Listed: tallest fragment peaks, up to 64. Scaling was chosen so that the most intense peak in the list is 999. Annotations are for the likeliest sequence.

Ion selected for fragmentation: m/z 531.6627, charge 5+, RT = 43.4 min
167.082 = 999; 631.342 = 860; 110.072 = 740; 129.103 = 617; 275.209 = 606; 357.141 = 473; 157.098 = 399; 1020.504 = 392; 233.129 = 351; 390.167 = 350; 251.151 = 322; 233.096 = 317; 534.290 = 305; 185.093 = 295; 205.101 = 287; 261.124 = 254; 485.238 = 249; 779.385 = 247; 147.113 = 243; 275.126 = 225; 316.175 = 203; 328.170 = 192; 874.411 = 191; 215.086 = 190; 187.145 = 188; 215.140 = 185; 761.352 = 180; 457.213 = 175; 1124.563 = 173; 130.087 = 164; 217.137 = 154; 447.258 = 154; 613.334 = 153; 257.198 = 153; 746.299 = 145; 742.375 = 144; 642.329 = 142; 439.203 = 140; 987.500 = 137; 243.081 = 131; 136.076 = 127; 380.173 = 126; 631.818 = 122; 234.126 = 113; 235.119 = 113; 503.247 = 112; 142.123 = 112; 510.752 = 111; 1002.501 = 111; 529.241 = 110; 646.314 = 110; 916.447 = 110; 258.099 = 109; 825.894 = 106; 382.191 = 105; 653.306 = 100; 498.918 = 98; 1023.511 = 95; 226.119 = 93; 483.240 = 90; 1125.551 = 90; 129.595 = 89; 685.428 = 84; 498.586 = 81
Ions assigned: y1 = 147.113; y2 = 275.209; y4 = 447.258; y5 = 534.290; y6 = 631.342; y6++ = 316.175; y9 = 1020.504; y9++ = 510.752; y1-H2O = 129.103; y1-NH3 = 130.087; y2-H2O = 257.198; y2-NH3++ = 129.595; y6-H2O = 613.334; y7-H2O = 742.375; y9-H2O = 1002.501; b2-H2O = 243.081; b4-H2O = 457.213; a2 = 233.096; internal PSGN[Deamidated] = 357.141; internal MLH = 382.191; internal PYE = 390.167; internal TMLH = 483.240; internal PSGN[Deamidated]K = 485.238; internal LHYD = 529.241; imm(H) = 110.072; imm(Y) = 136.076
First choice: EMITMLHYDLLHHPYEPSGN[Deamidated]KK [probable, 90%]
Modifications: deamidation on N20
Theoretical neutral mass: 2653.2669 Da
Precursor mass error: +3.9 ppm
Explained intensity: 50%
Protein match: Cell division cycle 5-like protein (CDC5L, Q99459)
Location: 578-599
Species: Homo sapiens

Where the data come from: The analysed material came from Homo sapiens. The digestion used trypsin. Tandem mass spectra were obtained by HCD.